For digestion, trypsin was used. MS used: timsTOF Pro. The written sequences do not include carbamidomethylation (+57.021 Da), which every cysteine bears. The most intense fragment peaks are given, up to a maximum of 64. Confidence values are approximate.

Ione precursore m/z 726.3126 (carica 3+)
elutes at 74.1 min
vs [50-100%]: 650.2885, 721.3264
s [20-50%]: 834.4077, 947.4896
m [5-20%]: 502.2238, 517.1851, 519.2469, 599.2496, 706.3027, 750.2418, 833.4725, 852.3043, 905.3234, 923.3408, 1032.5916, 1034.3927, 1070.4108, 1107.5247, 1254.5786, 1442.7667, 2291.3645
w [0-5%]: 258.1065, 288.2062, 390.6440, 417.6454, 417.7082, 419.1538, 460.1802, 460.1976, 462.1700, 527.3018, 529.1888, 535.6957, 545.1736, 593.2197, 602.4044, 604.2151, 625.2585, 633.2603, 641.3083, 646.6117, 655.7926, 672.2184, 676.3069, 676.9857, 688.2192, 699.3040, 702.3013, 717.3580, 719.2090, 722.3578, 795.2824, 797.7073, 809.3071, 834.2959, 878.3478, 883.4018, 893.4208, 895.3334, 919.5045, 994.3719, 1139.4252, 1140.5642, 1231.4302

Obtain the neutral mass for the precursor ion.
The m/z less the proton mass (1.00728), all multiplied by 3, is 2175.916 Da.

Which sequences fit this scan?
#1 GADSDASM[Oxidation]TAFCLIAMQESR - confident

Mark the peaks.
{"internal QE": 258.1065, "y7^2+": 417.7082, "internal AMQE": 460.1802, "y4-NH3": 502.2238, "b6": 517.1851, "y4": 519.2469, "b7": 604.2151, "y5-NH3": 633.2603, "y5": 650.2885, "y6": 721.3264, "b9-H2O": 834.2959, "y7": 834.4077, "b9": 852.3043, "b10-H2O": 905.3234, "b10": 923.3408, "y8": 947.4896, "b11": 1070.4108, "y9": 1107.5247, "y10": 1254.5786}

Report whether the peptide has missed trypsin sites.
Missed sites: 0.

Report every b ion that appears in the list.
b6, b7, b9, b10 and b11.

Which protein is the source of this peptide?
Complement C3-like (LOC116062589, A0A8D0ABE1, Sander lucioperca), residues 1125 to 1144; it is shared, with other genes numbering 7.

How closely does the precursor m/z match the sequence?
Error -3.5 ppm vs. calculated m/z 726.3151.